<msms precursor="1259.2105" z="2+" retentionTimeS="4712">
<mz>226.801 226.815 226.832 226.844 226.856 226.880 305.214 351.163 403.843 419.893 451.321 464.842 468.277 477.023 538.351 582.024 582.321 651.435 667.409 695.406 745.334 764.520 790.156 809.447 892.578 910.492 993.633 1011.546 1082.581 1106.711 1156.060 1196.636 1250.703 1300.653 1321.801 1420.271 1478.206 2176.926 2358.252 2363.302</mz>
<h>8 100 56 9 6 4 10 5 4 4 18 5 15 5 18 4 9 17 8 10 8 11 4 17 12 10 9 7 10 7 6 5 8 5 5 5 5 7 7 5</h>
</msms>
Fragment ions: 451.321 = y1, 538.351 = y2, 651.435 = y3, 764.520 = y4, 892.578 = y6, 993.633 = y7, 1106.711 = y8, 1321.801 = y10, 468.277 = b1, 582.321 = b2, 695.406 = b3, 809.447 = b4, 910.492 = b5, 1011.546 = b6, 1082.581 = b7, 1196.636 = b8, 667.409 = a3, 1250.703 = parent-NH3++, 305.214 = whole tag
Peptide call: (tmtpro)-YNLNTTANSQLTGALLSK(tmtpro)
Estimated confidence: 99%
PTMs: a TMTpro tag on the N-terminus and a TMTpro tag on K18
Formula: C98[13C]14H187N25[15N]4O35
Monoisotopic mass: 2516.4095 Da
Protein match: Uncharacterized protein (Bd2726, Q6MJP4)
Protein's organism: Bdellovibrio bacteriovorus
Stretches of unproven order: S9-Q10, G13-A14

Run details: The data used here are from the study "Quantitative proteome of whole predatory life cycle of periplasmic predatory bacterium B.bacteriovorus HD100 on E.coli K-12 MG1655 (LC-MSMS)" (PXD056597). Sample source (organism): Bdellovibrio bacteriovorus HD100. Sample conditions: strain: HD100 and K-12 MG1655; material: cell pellet; genotype: wild type; medium: Ca/HEPES buffer. Proteolytic enzyme: trypsin. What were the spectra measured on? Orbitrap Fusion Lumos.